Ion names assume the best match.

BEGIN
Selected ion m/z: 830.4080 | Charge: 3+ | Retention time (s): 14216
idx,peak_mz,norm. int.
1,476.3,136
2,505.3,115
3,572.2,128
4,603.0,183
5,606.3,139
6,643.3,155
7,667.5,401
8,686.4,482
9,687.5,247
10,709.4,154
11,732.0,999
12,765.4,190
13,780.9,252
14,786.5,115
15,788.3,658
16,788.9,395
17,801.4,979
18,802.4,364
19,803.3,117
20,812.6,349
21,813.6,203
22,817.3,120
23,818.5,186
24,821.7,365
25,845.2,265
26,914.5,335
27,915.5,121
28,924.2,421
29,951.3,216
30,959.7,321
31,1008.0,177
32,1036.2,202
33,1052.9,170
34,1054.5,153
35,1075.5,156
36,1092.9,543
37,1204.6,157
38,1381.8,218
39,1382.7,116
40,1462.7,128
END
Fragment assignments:
y4 476.3
y6 +PL 686.4
y7 +D 801.4
y8 +L 914.5
y11++ +EEI 643.3
b5 817.3
b7 +EE 1075.5
b8 +E 1204.6
b8++ 603.0
b9++ +E 667.5
b10 +E 1462.7
b10++ 732.0
b11++ +I 788.3
b12++ +L 845.2
b14++ +DP 951.3
b16++ +LG 1036.2
b17++ +I 1092.9
y5-NH3 572.2
y9-H2O++ 505.3
y6 13C 687.5
y7 13C 802.4
y8 13C 915.5
Rank 1: [TMT6plex]-SLEEEEEEEEILDPLGIMR (fairly confident)
Mods: a TMT 6/10/11-plex tag on the N-terminus; Formula: C103[13C]4H174N23[15N]O41S; Calculated monoisotopic mass: 2488.2094 Da; Explained intensity: 64%; Bond coverage: 12 of 18

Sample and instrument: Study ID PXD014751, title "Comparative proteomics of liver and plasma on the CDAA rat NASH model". Organism(s): Rattus norvegicus. Sample conditions: strain: Han Wistar (RjHan:WI); time: 12 weeks on diet; diet: CDAA and CSAA animals mixed in one TMT plex. The digest was prepared with trypsin. How were the spectra acquired? On Orbitrap Fusion Lumos, using CID. MS2 resolution: low (0.5 m/z tolerance).